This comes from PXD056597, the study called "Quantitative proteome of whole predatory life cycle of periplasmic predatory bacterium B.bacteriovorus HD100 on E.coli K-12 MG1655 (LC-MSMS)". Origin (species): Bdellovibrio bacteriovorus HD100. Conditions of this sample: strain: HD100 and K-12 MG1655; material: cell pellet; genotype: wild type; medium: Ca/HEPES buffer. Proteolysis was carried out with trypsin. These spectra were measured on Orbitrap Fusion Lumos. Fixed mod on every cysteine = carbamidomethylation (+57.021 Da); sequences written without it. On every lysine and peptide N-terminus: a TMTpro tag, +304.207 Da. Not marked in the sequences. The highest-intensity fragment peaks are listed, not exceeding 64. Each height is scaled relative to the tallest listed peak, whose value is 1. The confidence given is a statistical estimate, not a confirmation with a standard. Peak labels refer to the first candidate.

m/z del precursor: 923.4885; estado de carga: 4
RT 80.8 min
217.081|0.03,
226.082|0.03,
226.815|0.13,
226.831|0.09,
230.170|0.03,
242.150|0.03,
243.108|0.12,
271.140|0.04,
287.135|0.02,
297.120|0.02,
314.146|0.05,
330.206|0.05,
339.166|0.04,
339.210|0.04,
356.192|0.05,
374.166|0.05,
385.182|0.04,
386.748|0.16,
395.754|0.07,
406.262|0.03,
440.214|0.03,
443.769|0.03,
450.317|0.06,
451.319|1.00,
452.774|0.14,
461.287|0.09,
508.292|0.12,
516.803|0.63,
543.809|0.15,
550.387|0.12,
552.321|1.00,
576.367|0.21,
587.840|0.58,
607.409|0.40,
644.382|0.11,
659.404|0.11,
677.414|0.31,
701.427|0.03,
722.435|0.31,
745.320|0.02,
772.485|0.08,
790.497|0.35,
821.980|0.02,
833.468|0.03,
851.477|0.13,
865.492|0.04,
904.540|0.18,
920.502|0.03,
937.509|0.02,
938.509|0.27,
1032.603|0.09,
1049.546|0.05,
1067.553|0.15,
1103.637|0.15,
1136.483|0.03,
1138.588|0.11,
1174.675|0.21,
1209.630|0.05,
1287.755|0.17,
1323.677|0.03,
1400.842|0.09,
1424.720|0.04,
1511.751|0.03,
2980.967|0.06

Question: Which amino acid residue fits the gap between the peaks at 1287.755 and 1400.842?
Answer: The peaks are 113.087 apart, matching leucine or isoleucine (L/I) with residue mass 113.084.

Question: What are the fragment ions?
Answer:
* 217.081 = int ES
* 242.150 = int LQ
* 243.108 = int NQ
* 271.140 = int QAA
* 287.135 = int TNA
* 314.146 = int NQA
* 356.192 = int LNQ
* 374.166 = int STNA
* 385.182 = int NQAA
* 406.262 = b1+
* 451.319 = y1+
* 550.387 = y2+
* 576.367 = b3+
* 607.409 = y3+
* 659.404 = b4-H2O+
* 677.414 = b4+
* 722.435 = y4+
* 772.485 = b5-H2O+
* 790.497 = b5+
* 833.468 = y5-H2O+
* 851.477 = y5+
* 904.540 = b6+
* 920.502 = y6-H2O+
* 938.509 = y6+
* 1032.603 = b7+
* 1049.546 = y7-H2O+
* 1067.553 = y7+
* 1103.637 = b8+
* 1138.588 = y8+
* 1174.675 = b9+
* 1209.630 = y9+
* 1287.755 = b10+
* 1323.677 = y10+
* 1400.842 = b11+
* 1424.720 = y11+
* 1511.751 = y12+

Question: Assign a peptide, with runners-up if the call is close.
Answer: TVATLNQAALLQNSYSSLSTNAAESEDGVK
Conf.: confident, 99%

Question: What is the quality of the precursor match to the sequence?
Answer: A theoretical m/z of 923.4884 puts the error at +0.1 ppm.